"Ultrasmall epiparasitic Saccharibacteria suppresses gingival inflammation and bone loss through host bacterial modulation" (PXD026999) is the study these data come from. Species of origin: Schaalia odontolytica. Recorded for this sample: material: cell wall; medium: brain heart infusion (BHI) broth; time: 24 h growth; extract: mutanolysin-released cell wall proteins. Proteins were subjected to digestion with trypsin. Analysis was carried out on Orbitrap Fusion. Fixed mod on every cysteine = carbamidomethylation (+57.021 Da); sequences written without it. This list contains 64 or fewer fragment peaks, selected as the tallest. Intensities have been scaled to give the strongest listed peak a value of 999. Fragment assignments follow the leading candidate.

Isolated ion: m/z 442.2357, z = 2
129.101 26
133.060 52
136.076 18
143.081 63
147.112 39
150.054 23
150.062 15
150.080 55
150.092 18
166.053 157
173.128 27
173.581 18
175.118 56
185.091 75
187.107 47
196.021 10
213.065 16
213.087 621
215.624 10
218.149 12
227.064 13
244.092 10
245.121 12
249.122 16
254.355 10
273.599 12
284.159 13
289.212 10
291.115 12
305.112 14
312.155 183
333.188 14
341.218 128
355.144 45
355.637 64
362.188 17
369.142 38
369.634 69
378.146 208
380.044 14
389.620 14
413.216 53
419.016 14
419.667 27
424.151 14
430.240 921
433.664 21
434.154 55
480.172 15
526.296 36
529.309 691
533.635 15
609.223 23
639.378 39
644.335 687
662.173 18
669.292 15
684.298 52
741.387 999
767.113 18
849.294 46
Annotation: {"b2": 143.081, "y1": 175.118, "int PD-CO": 185.091, "int PD": 213.087, "y4++": 215.624, "y2-NH3": 245.121, "int PDV": 312.155, "y3": 333.188, "y4-NH3": 413.216, "y4": 430.240, "y5": 529.309, "y6": 644.335, "y7": 741.387}
ID: AAPDVPASR [almost certain, 99%]
Calculated monoisotopic mass: 882.4559 Da
Share of listed intensity explained: 73%
Cleavages seen: 6 of 8
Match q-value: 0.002
Cleavage: one end was not made by the enzyme
Order not shown by the fragments: A7-S8